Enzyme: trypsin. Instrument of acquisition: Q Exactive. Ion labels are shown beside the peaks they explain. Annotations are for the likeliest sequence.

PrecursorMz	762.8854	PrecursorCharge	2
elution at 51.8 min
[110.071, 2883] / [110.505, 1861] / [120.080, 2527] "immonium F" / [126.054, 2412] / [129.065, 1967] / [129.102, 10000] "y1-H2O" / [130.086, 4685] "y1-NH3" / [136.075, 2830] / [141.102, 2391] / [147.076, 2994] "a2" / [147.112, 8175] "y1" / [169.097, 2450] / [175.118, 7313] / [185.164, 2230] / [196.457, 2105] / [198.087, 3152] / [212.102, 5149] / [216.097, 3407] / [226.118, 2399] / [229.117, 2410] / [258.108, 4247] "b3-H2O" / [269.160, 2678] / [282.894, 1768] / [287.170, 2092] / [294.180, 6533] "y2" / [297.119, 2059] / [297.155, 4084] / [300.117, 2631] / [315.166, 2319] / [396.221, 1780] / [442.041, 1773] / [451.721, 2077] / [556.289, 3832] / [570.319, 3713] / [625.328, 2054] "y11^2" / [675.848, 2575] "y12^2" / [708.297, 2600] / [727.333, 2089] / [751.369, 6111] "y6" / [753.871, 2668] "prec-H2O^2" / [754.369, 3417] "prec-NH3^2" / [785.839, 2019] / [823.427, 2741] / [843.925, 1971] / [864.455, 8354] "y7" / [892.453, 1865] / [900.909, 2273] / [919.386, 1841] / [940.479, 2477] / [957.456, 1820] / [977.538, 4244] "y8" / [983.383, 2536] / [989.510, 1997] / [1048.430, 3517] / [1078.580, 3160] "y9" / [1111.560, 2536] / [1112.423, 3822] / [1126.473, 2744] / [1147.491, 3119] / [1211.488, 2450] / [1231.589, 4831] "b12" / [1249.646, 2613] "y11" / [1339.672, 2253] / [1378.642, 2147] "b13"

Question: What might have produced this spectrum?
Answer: SSTGNTILGRDEFK (99%)
Probably mixed in: AGSVVEM[Oxidation]QGDEMTR (2+, m/z 763.34): 129.065 b2; 175.118 y1; 216.097 b3; 315.166 b4; 708.297 y6; 983.383 y8; 1112.423 y9